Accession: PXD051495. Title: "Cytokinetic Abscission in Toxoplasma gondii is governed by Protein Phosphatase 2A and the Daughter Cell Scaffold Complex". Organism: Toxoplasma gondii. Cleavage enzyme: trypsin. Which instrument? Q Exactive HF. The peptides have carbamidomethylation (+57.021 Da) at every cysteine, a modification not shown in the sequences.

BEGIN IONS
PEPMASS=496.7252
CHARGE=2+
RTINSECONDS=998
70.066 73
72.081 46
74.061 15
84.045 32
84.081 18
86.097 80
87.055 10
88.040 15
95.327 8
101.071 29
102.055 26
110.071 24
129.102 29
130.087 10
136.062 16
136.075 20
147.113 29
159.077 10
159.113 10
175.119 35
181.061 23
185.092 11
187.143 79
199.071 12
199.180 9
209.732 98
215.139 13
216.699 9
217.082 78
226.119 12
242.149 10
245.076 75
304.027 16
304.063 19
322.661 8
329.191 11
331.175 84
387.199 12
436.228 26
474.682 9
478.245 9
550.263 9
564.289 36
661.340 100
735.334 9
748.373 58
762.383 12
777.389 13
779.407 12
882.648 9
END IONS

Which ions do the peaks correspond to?
70.066 = Imm-P, 84.045 = Imm-E-H2O, 87.055 = Imm-N, 88.040 = a1, 101.071 = Imm-Q, 102.055 = Imm-E, 175.119 = y1, 185.092 = int SP, 217.082 = a2, 226.119 = int PQ, 245.076 = b2, 322.661 = y5-NH3++, 331.175 = y5++, 436.228 = y3, 564.289 = y4, 661.340 = y5, 748.373 = y6

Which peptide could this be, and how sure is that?
DESPQNFR [secure, 98%]

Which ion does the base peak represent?
m/z 661.340: y5, the last 5 residues (PQNFR), charge 1+.

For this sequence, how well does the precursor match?
Calculated m/z 496.7252 implies an error of -0.1 ppm.

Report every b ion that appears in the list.
b2.